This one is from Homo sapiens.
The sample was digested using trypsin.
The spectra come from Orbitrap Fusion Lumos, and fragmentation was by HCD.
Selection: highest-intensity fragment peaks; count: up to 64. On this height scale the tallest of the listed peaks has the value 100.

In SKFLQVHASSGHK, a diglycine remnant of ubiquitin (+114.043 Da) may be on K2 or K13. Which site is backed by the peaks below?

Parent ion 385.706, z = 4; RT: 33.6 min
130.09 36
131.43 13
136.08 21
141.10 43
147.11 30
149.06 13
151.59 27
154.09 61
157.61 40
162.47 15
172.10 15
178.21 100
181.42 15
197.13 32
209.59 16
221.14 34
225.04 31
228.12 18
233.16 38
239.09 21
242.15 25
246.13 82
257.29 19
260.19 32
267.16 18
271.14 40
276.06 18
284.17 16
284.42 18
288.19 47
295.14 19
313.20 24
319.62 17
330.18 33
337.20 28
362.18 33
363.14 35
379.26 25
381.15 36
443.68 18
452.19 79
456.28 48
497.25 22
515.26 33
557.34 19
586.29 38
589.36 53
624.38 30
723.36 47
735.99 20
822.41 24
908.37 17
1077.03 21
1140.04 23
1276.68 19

The location is K2: SK(gg)FLQVHASSGHK. For b2 at 330.18, y6 at 586.29 and y7 at 723.36, K2 gives a match and placement on K13 gives none.

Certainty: 99%
Peaks accounted for: 130.09 = y1-NH3, 147.11 = y1, 284.17 = y2, 330.18 = b2, 362.18 = y7^2, 497.25 = y5-H2O, 515.26 = y5, 586.29 = y6, 723.36 = y7, 822.41 = y8